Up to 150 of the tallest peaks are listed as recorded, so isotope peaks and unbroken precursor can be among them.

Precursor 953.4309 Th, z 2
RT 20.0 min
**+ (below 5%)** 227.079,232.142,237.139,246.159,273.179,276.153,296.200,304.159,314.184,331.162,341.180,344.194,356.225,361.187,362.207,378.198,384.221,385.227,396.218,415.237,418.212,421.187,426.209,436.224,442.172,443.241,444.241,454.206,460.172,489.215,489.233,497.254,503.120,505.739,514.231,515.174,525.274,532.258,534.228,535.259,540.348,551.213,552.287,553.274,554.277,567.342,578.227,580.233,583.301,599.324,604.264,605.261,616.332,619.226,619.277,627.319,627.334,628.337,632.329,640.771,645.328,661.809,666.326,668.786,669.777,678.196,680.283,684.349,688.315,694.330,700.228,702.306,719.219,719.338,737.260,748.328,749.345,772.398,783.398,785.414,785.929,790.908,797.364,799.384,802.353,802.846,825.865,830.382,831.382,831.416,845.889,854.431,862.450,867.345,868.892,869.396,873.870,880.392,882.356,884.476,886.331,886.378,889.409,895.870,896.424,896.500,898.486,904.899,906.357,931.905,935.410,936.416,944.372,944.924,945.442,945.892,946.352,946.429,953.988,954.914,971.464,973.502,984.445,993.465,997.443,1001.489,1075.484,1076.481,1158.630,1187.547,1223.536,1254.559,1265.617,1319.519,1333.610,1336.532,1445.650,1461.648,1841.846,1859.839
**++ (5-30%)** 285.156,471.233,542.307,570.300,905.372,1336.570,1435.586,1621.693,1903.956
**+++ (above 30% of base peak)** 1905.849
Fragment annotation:
| m/z | ion |
|---|---|
| 246.16 | y2 +AR |
| 361.19 | y3 +D |
| 489.23 | y4 +Q |
| 604.26 | y5 +D |
| 905.37 | y7 +WD |
| 1075.48 | y9 +GI |
| 1336.57 | y12 +GGM[+15.9949] |
| 668.79 | y12++ |
| 1621.69 | y14 +WV |
| 285.16 | b3 +GNI |
| 471.23 | b4 +W |
| 570.30 | b5 +V |
| 627.32 | b6 +G |
| 684.35 | b7 +G |
| 1001.49 | b10 +M[+15.9949]GI |
| 1187.55 | b11 +W |
| 1319.52 | y12-NH3 |
| 802.35 | y14-H2O++ |
| 454.21 | b4-NH3 |
| 552.29 | b5-H2O |
| 553.27 | b5-NH3 |
| 666.33 | b7-H2O |
| 984.45 | b10-NH3 |
| 443.24 | a4 |
| 542.31 | a5 |
| 599.32 | a6 |
| 944.92 | precursor-NH3++ |
| 1905.85 | precursor |
| 444.24 | a4 iso1 |
| 605.26 | y5 iso1 |
Best candidate: GNIWVGGM[+15.9949]GIWDDQDAR
Match confidence: secure, 99%
Formula: C82H120N24O27S
Calculated monoisotopic mass: 1904.8475 Da
Precursor error: -0.2 ppm
Bonds covered: 12 of 16
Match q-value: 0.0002
Protein: Outer membrane autotransporter barrel domain protein (Amuc_0687, B2UPY9)
Taxon: Akkermansia muciniphila
Measured neutral mass: 1904.847 Da
Residues the ladder does not order: G1-I3, G9-I10, A16-R17

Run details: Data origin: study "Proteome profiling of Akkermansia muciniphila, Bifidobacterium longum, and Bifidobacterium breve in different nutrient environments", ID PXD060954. Source organism: Akkermansia muciniphila ATCC BAA-835. Sample conditions: strain: ATCC BAA-835; treatment: monoculture; medium: BHI base medium; material: cell pellet; time: 24 h. Cleavage enzyme: trypsin. Which instrument? timsTOF Pro.